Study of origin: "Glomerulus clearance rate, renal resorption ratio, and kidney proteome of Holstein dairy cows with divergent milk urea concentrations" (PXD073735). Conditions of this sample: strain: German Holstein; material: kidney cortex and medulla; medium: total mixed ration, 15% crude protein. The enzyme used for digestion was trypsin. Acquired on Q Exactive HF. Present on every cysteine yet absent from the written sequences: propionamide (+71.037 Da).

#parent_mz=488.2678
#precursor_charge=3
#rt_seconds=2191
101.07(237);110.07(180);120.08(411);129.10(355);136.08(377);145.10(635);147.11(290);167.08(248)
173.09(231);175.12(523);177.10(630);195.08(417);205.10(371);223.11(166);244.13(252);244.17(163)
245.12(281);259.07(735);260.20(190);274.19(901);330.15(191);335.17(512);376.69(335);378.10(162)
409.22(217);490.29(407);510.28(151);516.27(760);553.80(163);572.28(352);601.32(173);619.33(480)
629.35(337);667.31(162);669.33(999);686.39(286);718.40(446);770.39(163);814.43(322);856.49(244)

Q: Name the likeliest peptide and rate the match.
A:
1. SGVLSYGLGQEKPK (prob. 99%)

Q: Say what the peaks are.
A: Imm-Q at 101.07, y_1-H2O at 129.10, Imm-Y at 136.08, y_1 at 147.11, b_3 at 244.13, y_2 at 244.17, y_9++ at 510.28, y_10++ at 553.80, y_6 at 686.39, y_8 at 856.49

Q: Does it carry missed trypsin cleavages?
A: No missed sites.

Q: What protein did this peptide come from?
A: Lipid transferase CIDEB (CIDEB, Q3T191), residues 113 to 126.